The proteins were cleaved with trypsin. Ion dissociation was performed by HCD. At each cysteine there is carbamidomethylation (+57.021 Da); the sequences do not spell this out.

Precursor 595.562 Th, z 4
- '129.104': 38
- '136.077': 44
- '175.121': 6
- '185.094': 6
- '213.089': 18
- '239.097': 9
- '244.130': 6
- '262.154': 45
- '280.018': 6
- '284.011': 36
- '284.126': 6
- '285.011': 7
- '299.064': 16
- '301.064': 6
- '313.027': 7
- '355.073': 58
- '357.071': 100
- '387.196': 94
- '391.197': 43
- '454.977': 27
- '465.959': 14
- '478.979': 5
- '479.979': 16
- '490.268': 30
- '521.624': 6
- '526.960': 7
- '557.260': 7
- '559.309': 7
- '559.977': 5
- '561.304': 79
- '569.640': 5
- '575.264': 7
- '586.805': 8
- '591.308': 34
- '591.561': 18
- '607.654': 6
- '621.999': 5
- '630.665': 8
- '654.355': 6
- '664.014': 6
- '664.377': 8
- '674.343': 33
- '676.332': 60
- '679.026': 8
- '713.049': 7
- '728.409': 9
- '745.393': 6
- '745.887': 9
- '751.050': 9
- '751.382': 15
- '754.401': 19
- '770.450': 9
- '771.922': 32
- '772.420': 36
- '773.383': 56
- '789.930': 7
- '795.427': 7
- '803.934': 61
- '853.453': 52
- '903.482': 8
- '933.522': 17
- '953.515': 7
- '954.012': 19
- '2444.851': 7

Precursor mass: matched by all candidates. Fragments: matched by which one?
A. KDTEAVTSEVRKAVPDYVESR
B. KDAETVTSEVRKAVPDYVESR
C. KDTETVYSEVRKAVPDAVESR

C - KDTETVYSEVRKAVPDAVESR. In terms of matched b and y ions, the counts are 9 for A, 7 for B and 19 for C.

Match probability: 99%
Matched peaks: 136.077 [Y immonium] | 175.121 [y1] | 185.094 [int. PD-CO] | 213.089 [int. PD] | 244.130 [b2] | 262.154 [y2] | 284.126 [int. PDA] | 387.196 [y7²⁺] | 391.197 [y3] | 490.268 [y4] | 557.260 [b5-H2O] | 561.304 [y5] | 591.308 [parent-NH3⁴⁺] | 591.561 [parent-NH3⁴⁺ isotope] | 630.665 [b17³⁺] | 674.343 [b6] | 676.332 [y6] | 679.026 [y18³⁺] | 728.409 [y13²⁺] | 745.393 [b13-H2O²⁺] | 745.887 [b13-NH3²⁺] | 751.050 [y20³⁺] | 751.382 [y20³⁺ isotope] | 754.401 [b13²⁺] | 771.922 [y14²⁺] | 772.420 [y14²⁺ isotope] | 773.383 [y7] | 795.427 [b14-NH3²⁺] | 803.934 [b14²⁺] | 853.453 [y15²⁺] | 953.515 [y17²⁺]